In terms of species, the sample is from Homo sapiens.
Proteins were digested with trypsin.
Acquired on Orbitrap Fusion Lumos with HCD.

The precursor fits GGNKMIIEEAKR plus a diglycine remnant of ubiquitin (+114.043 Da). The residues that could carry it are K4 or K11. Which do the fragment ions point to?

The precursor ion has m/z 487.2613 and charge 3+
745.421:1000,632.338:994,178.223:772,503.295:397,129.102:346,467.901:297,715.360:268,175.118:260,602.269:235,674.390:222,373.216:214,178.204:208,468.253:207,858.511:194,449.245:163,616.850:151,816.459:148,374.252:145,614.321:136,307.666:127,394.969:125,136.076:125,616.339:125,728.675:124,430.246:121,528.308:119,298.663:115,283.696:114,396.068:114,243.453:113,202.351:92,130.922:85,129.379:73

The modification sits at K4, so the peptide is GGNK[+114.0429]MIIEEAKR. Fits K4, not K11: y4 at 503.295, y5 at 632.338 and y6 at 745.421.

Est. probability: 0.99
Peak identities: y6 (745.42); y5 (632.34); y4 (503.30); b6 (715.36); y1 (175.12); b5 (602.27); y6++ (373.22); y11+++ (468.25); y7 (858.51); y10+++ (449.25); y3 (374.25); y5-H2O (614.32); y5-H2O++ (307.67); y9++ (616.34)